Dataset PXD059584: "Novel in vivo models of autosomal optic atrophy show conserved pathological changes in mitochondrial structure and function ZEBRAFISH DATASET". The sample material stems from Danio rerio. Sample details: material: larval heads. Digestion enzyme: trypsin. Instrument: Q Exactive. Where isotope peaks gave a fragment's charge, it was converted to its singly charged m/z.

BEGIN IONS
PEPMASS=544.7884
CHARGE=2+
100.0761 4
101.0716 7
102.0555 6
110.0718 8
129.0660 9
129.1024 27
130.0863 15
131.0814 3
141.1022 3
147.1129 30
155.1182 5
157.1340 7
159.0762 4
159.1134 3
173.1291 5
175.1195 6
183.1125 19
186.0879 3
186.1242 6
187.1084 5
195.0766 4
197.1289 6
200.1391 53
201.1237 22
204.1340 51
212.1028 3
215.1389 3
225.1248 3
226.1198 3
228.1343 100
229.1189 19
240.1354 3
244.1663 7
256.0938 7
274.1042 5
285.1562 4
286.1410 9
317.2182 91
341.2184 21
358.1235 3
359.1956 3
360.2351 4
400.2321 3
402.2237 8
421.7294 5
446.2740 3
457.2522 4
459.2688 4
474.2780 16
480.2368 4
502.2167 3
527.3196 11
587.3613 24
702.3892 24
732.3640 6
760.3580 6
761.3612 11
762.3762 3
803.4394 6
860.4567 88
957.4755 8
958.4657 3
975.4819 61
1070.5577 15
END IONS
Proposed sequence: LDGTDINGRK - low, 50%; alternatively LDGTDLNGRK - low, 50%
The sequence fits with Ile and with Leu.
Ions assigned, assuming the first: 860.4567 -> y8; 975.4819 -> y9; 147.1129 -> y1; 129.1024 -> y1-H2O; 702.3892 -> y6; 587.3613 -> y5; 201.1237 -> a2; 229.1189 -> b2; 474.2780 -> y4; 130.0863 -> y1-NH3; 286.1410 -> b3; 402.2237 -> y7++; 957.4755 -> y9-H2O; 256.0938 -> internal DGT-H2O; 803.4394 -> y7; 274.1042 -> internal DGT; 421.7294 -> y8-H2O++; 457.2522 -> y4-NH3; 360.2351 -> y3; 285.1562 -> internal ING; 502.2167 -> b5; 958.4657 -> y9-NH3